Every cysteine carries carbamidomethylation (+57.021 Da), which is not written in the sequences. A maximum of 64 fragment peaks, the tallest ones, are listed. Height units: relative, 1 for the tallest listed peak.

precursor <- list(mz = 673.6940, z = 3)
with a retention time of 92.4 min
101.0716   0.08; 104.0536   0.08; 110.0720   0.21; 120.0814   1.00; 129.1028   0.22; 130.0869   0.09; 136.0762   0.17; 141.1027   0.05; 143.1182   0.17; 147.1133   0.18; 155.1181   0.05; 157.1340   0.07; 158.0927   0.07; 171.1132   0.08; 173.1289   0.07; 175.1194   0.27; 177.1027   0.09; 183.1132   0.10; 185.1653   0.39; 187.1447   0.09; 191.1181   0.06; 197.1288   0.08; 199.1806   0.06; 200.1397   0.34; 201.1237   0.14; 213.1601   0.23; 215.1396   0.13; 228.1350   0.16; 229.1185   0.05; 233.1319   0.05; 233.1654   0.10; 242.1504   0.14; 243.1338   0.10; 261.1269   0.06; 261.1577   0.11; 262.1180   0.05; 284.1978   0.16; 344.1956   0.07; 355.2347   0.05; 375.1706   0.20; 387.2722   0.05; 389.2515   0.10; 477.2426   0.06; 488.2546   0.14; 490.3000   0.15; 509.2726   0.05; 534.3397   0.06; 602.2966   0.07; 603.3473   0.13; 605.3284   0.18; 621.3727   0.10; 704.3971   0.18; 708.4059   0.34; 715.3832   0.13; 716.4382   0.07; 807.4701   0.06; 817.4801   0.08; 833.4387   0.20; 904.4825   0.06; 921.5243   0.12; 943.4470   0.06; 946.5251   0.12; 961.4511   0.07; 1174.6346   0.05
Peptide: [-17.0265]-QLLK[+114.0429]EGNAFNVSSFVLR
Est. probability: 0.90
Alternatives: none close
Elemental formula: C91H143N25O27
Precursor error: +0.8 ppm
Cleavages seen: 7 of 16
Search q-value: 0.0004
Protein match: Protein ABHD8 (ABHD8, Q96I13)
Protein's organism: Homo sapiens
Neutral mass: 2018.060 Da
Interpreted peaks: 101.0716 (imm(Q)); 120.0814 (imm(F)); 158.0927 (y1-NH3); 175.1194 (y1); 197.1288 (a2); 387.2722 (y3); 534.3397 (y4); 621.3727 (y5); 708.4059 (y6); 807.4701 (y7); 904.4825 (y8-NH3); 921.5243 (y8)

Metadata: Sample from Homo sapiens. Conditions of this sample: strain: U2OS; material: cells; treatment: MG132 (proteasome inhibitor); dose: 10 µM; time: 4 h; medium: DMEM with 10% fetal bovine serum; extract: diGly (K-ε-GG) antibody enrichment; fraction: pool P1. Digestion of the proteins employed trypsin. MS/MS on Q Exactive, fragmentation by HCD.